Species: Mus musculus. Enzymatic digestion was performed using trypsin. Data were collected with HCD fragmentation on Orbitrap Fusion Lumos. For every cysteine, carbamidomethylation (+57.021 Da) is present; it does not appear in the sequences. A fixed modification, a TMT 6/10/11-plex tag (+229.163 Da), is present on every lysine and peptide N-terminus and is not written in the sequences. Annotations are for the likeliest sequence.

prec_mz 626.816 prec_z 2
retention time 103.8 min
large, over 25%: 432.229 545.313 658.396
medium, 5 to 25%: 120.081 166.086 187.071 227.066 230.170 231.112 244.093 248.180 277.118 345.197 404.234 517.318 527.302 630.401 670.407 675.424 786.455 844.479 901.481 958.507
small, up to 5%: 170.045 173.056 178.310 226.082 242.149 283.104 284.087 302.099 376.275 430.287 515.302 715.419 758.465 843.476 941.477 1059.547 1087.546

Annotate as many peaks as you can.
120.08 [immonium F]; 166.09 [y1]; 173.06 [internal DG]; 187.07 [internal GE]; 230.17 [whole tag]; 242.15 [internal LQ]; 244.09 [internal QD]; 277.12 [y2-H2O]; 284.09 [internal DGE-H2O]; 302.10 [internal DGE]; 345.20 [b1]; 404.23 [a2]; 432.23 [b2]; 517.32 [a3]; 527.30 [b3-H2O]; 545.31 [b3]; 630.40 [a4]; 658.40 [b4]; 758.47 [a5]; 786.46 [b5]; 901.48 [b6]; 941.48 [b7-NH3]; 958.51 [b7]; 1059.55 [a8]; 1087.55 [b8]

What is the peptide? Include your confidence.
1. DSLLQDGEF | 0.99

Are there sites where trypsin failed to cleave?
No.

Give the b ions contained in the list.
b1, b2, b3, b4, b5, b6, b7 and b8.

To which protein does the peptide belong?
Profilin-1 (Pfn1, P62962), residues 76 to 84.